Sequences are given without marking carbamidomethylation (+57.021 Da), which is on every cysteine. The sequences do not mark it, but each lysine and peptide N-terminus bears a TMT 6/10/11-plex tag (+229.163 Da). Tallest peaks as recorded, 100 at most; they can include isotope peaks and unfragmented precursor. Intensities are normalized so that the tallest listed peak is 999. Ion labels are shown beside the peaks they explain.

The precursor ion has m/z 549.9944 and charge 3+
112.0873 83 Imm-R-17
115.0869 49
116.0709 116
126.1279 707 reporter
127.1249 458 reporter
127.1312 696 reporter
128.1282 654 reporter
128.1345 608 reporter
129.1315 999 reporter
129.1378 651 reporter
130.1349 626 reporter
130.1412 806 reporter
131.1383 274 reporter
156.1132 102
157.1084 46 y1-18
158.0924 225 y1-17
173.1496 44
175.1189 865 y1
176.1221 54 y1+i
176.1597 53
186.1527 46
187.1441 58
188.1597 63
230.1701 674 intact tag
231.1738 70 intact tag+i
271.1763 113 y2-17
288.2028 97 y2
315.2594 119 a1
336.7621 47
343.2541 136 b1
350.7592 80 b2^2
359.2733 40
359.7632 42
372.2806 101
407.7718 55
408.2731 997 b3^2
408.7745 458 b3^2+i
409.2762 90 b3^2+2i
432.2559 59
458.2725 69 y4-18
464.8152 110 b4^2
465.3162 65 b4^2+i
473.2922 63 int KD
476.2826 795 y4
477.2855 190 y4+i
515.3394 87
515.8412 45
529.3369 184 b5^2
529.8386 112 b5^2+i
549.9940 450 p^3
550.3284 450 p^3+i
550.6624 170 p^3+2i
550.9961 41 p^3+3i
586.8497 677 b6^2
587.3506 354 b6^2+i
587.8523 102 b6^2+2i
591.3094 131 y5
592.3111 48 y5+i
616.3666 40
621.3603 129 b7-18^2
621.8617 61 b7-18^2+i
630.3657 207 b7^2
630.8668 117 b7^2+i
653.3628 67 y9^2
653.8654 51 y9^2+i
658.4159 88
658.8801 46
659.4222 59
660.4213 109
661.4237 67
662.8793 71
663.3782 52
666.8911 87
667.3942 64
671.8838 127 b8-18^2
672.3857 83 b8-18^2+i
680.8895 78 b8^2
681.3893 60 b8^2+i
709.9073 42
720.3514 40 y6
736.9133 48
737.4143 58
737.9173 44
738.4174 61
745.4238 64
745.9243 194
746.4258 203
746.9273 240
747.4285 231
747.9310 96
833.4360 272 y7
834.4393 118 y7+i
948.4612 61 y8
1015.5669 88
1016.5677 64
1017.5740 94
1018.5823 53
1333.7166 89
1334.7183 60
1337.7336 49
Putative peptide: LKDLEDSTLR, probability 99%
Mods: only the fixed ones
Molecular formula: C66[13C]8H128N16[15N]2O23
Error: +0.3 ppm
Explained intensity: 82%
Bond coverage: 9 of 9
Observed mass: 1646.961 Da
Residues whose order the peaks leave open: none

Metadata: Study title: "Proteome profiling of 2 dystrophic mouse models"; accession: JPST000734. The biological source of the sample is Mus musculus. Muscle cryosections lysed in SDS, filter-aided digestion with trypsin, TMT10plex labelling, IPG-IEF pH 3.7-4.9 peptide fractionation; nanoLC C18 with DMSO/formic acid gradient, Q Exactive data-dependent top-5 HCD. Protease used: trypsin. The mass spectrometer used was Q Exactive, with HCD as the fragmentation method.